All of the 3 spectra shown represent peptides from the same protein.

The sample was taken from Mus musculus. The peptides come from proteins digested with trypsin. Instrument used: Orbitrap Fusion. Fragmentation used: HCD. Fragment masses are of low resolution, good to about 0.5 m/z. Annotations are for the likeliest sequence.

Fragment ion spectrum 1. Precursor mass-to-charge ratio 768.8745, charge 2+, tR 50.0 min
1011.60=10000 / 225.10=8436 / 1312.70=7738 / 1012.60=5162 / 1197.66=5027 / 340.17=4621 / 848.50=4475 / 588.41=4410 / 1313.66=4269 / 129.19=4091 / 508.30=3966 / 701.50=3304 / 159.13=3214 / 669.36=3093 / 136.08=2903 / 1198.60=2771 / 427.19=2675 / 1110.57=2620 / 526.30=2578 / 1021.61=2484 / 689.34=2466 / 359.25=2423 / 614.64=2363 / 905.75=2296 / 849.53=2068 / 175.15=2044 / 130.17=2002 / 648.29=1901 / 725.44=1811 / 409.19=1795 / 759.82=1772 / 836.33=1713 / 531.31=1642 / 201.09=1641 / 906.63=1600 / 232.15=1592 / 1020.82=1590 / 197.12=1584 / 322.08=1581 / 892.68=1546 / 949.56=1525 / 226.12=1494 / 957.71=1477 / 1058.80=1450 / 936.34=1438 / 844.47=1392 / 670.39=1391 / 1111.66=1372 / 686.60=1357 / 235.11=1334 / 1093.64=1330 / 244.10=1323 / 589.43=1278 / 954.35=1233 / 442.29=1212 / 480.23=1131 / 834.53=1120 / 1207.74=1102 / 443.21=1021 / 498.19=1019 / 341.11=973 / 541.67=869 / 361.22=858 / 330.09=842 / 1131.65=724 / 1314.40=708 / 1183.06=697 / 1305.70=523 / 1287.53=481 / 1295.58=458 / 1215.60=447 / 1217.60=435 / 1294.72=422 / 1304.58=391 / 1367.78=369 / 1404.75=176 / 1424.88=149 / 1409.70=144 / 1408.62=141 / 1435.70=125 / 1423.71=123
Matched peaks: 1011.60 y9, 225.10 b2, 1312.70 y12, 1012.60 y9 isotope, 1197.66 y11, 340.17 b3, 848.50 y8, 588.41 y6, 1313.66 y12 isotope, 508.30 b5-H2O, 701.50 y7, 136.08 imm. Y, 1198.60 y11 isotope, 427.19 b4, 1110.57 y10, 526.30 b5, 689.34 b6, 849.53 y8 isotope, 175.15 y1, 725.44 y13++, 409.19 b4-H2O, 759.82 prec-H2O++, 836.33 b7, 531.31 y5, 232.15 y2, 197.12 a2, 322.08 b3-H2O, 949.56 b8, 1111.66 y10 isotope, 1093.64 y10-NH3, 589.43 y6 isotope, 498.19 a5, 361.22 y3, 1305.70 b12, 1287.53 b12-H2O, 1295.58 y12-NH3, 1294.72 y12-H2O
Peptide call: SHDSVYFLGGLEGR
Reliability: very high

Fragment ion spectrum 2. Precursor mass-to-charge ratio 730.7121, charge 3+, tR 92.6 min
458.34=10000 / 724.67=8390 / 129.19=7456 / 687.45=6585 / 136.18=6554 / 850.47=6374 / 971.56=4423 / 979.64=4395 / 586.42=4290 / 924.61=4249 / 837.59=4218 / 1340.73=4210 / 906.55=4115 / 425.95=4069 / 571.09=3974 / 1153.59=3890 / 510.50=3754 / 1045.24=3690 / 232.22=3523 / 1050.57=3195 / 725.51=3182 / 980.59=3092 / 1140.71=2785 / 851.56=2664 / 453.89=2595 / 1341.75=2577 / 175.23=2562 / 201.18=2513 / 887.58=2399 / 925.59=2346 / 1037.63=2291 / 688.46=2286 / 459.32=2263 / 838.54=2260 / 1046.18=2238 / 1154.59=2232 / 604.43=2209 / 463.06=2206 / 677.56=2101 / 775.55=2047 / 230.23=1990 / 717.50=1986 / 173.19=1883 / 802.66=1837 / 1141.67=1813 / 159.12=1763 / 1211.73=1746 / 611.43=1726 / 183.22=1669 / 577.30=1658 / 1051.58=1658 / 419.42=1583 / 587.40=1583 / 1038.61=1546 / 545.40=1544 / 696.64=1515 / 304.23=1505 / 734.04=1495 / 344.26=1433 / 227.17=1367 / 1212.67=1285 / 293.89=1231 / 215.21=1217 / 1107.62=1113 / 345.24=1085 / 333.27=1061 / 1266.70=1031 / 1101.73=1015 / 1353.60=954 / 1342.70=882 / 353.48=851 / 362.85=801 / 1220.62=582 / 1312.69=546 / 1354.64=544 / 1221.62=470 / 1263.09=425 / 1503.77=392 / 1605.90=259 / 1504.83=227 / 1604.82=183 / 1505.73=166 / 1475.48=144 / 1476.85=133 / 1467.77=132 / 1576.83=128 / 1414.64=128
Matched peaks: 458.34 y4, 687.45 y6, 136.18 imm. Y, 850.47 y7, 979.64 y8, 586.42 y5, 924.61 b8, 837.59 b7, 1340.73 b12, 906.55 b8-H2O or b16-H2O++, 425.95 y7++, 571.09 b10++, 1153.59 y10, 510.50 b4 or b9-H2O++, 232.22 y2, 1050.57 y9, 980.59 y8 isotope, 1140.71 b10, 851.56 y7 isotope, 1341.75 b12 isotope, 175.23 y1, 925.59 b8 isotope, 1037.63 b9, 688.46 y6 isotope, 459.32 y4 isotope, 838.54 b7 isotope, 1154.59 y10 isotope, 463.06 b8++, 677.56 y12++, 1141.67 b10 isotope, 1211.73 b11, 611.43 b5, 577.30 y10++, 1051.58 y9 isotope, 419.42 b7++, 587.40 y5 isotope, 1038.61 b9 isotope, 734.04 y13++, 344.26 y3-NH3 or y6++, 1212.67 b11 isotope, 293.89 y5++, 215.21 y2-NH3, 1266.70 y11, 1353.60 y12, 362.85 b6++, 1312.69 a12, 1354.64 y12 isotope, 1503.77 b13, 1504.83 b13 isotope, 1604.82 b14
Peptide call: (pyro)-QRLETILSLCAEYTKPEGR
Reliability: very high

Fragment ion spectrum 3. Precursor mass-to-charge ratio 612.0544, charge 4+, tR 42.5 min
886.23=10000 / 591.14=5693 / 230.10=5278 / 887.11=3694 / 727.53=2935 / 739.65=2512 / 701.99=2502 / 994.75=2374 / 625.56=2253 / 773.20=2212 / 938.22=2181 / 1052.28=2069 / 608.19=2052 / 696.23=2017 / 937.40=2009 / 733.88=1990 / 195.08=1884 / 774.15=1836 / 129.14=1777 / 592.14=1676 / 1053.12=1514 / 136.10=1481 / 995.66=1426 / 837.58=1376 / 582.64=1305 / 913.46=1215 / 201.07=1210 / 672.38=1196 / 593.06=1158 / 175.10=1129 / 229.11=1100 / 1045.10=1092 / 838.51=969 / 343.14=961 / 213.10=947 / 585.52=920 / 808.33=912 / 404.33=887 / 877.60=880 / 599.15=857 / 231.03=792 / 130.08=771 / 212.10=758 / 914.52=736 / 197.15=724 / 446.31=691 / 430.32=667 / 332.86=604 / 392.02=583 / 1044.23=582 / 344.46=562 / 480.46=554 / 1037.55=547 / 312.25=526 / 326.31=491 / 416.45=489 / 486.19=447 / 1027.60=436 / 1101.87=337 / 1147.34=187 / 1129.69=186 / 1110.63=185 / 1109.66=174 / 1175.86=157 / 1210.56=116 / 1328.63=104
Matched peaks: 886.23 y14++, 591.14 y14+++, 230.10 b2, 739.65 y18+++, 701.99 y17+++, 994.75 y16++, 625.56 y15+++, 773.20 y12++, 1052.28 y17++, 937.40 y15++, 837.58 y13++, 913.46 y7, 672.38 y5, 175.10 y1, 343.14 b3, 213.10 b2-NH3, 212.10 b2-H2O, 914.52 y7 isotope, 430.32 a4, 326.31 b3-NH3, 416.45 y3
Peptide call: TQLDNCPESMREQLQQQLKR
Reliability: very high

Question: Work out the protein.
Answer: Pleckstrin homology-like domain family B member 2 (Phldb2, Q8K1N2).

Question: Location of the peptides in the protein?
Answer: SHDSVYFLGGLEGR (156-169), QRLETILSLCAEYTKPEGR (444-462), TQLDNCPESMREQLQQQLKR (687-706).

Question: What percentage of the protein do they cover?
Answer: 4% coverage, from 53 of 1249 residues.